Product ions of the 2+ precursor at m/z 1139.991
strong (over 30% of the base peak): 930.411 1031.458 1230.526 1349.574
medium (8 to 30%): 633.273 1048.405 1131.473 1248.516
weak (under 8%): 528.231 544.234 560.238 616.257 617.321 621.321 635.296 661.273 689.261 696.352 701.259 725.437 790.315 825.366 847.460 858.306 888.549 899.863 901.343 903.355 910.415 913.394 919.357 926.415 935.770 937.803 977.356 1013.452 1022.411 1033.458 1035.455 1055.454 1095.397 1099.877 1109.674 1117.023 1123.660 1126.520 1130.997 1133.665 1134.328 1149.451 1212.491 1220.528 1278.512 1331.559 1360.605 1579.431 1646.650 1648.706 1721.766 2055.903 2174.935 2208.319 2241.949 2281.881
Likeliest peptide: AEETEETEETVTPAEPEAETS (prob. 90%)
Calculated mass: 2277.9496 Da
Intensity explained: 70%
Bonds covered: 8 of 20
Neutral mass: 2277.967 Da
Cleavage: one end was not made by the enzyme
Residues whose order the peaks leave open: A1-E6, P13-E15, P16-S21
Ion assignments: 528.231 is internal PEAET, 633.273 is y6, 661.273 is a6, 689.261 is b6, 790.315 is b7, 901.343 is b8-H2O, 919.357 is b8, 930.411 is y9, 1013.452 is y10-H2O, 1031.458 is y10, 1048.405 is b9, 1130.997 is precursor-H2O²⁺, 1131.473 is precursor-NH3²⁺, 1149.451 is b10, 1220.528 is a11, 1248.516 is b11, 1331.559 is b12-H2O, 1349.574 is b12, 1360.605 is y13

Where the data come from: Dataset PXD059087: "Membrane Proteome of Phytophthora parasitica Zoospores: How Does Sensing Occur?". The biological material was derived from Phytophthora nicotianae. Recorded for this sample: material: zoospore flagella membrane fraction; time: zoospore stage; medium: V8 liquid medium, then 2% water agar for 7 days, zoospores released in water; extract: membrane-enriched (Mem-PER), SDS-PAGE gel band in-gel tryptic digest. The protease here was trypsin. Spectrometer: timsTOF Pro.